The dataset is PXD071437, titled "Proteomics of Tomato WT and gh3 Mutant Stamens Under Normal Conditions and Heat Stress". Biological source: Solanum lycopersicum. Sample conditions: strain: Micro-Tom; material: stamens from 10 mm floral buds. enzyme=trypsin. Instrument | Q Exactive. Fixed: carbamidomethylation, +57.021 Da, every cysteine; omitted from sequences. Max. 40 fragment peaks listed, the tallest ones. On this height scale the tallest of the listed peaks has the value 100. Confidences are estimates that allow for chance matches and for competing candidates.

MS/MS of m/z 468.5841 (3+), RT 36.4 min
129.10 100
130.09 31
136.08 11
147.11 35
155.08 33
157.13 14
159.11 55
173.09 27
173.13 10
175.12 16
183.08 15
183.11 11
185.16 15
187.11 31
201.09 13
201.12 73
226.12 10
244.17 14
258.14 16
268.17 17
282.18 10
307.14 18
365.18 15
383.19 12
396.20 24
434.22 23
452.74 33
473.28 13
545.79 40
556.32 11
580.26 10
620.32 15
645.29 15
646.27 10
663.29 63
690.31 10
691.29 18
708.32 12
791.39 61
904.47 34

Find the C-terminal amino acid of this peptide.
Lysine, i.e. K.

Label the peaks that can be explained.
y1+ +K = 147.11; y4+ +SAE = 434.22; y6+ +ND = 663.29; y7+ +K = 791.39; y7++ = 396.20; y8+ +I = 904.47; y8++ = 452.74; y10++ +SV = 545.79; b2+ +EA = 201.09; y1-H2O+ = 129.10; y1-NH3+ = 130.09; y2-H2O+ = 258.14; y6-H2O+ = 645.29; y6-NH3+ = 646.27; b2-H2O+ = 183.08; b4-H2O+ = 383.19; b12-H2O++ = 620.32; a2+ = 173.09; int. SV-CO = 159.11; int. IS-CO = 173.13; int. IS-H2O = 183.11; int. SV = 187.11; int. IS = 201.12

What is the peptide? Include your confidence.
#1 EAISVIKNDSAEK	very strong, 99%